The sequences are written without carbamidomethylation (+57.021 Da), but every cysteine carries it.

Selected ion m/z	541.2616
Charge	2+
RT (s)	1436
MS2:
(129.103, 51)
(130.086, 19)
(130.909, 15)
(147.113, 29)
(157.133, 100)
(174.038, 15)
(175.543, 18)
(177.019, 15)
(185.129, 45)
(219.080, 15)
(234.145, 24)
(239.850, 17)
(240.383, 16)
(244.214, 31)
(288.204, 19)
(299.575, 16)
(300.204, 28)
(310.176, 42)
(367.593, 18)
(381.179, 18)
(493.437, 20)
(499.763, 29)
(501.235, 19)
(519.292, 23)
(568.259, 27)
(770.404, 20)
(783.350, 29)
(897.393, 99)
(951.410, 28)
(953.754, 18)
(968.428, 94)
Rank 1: IANTNEEYK - firm
Mods: none | Molecular formula: C46H72N12O18 | Monoisotopic mass: 1080.5088 Da | Share of listed intensity explained: 59% | Backbone bonds with an ion: 6 of 8 | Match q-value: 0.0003 | Precursor neutral mass: 1080.509 Da | Order not shown by the fragments: T4-N5
Annotation: 157.133 is a2, 897.393 is y7, 968.428 is y8, 129.103 is y1-H2O, 185.129 is b2, 310.176 is y2, 783.350 is y6, 147.113 is y1, 951.410 is y8-NH3, 568.259 is y4, 130.086 is y1-NH3

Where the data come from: The sample was sourced from Entamoeba histolytica HM-1:IMSS. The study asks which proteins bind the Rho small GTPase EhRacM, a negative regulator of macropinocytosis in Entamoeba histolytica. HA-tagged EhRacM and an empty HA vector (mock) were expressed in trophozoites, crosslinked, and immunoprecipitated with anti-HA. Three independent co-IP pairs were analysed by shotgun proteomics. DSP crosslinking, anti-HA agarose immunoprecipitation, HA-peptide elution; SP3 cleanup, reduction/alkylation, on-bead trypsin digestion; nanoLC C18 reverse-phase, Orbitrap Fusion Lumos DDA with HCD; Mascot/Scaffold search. Sample conditions: strain: HM-1:IMSS; material: trophozoites; genotype: empty vector (pEhEx-HA mock); treatment: DSP crosslinking; medium: BIS medium; extract: anti-HA co-immunoprecipitation eluate. Peptides were generated by digestion with trypsin. Acquired on Orbitrap Fusion Lumos.